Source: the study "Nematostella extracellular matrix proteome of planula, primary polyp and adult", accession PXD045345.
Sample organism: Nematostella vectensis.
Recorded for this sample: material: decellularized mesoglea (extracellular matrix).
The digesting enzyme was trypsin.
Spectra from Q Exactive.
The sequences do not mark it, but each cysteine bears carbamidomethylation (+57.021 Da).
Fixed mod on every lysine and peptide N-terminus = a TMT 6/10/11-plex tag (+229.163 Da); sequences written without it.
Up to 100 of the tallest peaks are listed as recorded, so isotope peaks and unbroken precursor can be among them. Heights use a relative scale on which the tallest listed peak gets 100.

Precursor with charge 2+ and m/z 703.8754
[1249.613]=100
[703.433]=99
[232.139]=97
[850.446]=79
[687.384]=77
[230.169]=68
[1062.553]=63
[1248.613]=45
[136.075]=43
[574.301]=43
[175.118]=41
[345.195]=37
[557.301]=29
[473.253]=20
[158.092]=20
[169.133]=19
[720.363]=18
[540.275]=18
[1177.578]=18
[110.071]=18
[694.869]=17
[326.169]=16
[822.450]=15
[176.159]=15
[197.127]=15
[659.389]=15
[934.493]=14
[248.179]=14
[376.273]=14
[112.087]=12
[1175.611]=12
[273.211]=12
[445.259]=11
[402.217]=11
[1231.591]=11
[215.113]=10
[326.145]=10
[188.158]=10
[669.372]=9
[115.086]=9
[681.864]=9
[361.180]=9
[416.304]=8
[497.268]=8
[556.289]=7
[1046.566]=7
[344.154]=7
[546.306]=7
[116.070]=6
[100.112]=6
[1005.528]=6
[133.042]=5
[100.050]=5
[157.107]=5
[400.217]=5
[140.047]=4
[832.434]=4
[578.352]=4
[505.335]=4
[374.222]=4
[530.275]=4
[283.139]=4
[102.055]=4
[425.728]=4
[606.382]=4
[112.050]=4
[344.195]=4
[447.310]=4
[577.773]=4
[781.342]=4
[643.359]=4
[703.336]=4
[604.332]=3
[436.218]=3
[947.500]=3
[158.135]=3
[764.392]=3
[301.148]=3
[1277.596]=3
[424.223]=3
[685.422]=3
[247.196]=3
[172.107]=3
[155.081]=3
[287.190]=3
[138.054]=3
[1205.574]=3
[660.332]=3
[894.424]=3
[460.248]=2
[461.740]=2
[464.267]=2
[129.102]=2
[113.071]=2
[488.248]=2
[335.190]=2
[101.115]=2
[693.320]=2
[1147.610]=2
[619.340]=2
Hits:
1. DGATLYPVEGR	99%
Molecular formula: C59[13C]4H100N15[15N]O20
Theoretical neutral mass: 1405.7404 Da
Bond coverage: 10 of 10
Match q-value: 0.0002
From protein: Short-chain collagen C4 (NEMVEDRAFT_v1g139700, A7SZZ6)
Protein positions: 92-102
Taxon: Nematostella vectensis
Observed mass: 1405.736 Da
Peak assignments: 232.139 [y2], 850.446 [b6], 687.384 [b5], 230.169 [intact tag], 1062.553 [y10], 136.075 [Y immonium], 574.301 [b4], 175.118 [y1], 345.195 [b1], 557.301 [y5], 473.253 [b3], 158.092 [y1-NH3], 169.133 [int PV-CO], 720.363 [y6], 540.275 [y5-NH3], 694.869 [parent-H2O++], 326.169 [int PVE], 822.450 [a6], 197.127 [int PV], 659.389 [a5], 934.493 [y8], 112.087 [R-NH3 immonium], 1175.611 [b9], 445.259 [a3], 402.217 [b2], 215.113 [y2-NH3], 669.372 [b5-H2O], 361.180 [y3], 556.289 [b4-H2O], 1046.566 [b8], 344.154 [y3-NH3], 546.306 [a4], 1005.528 [y9], 157.107 [y1-H2O], 832.434 [b6-H2O], 374.222 [a2], 102.055 [E immonium], 947.500 [b7], 460.248 [y4], 1147.610 [a9]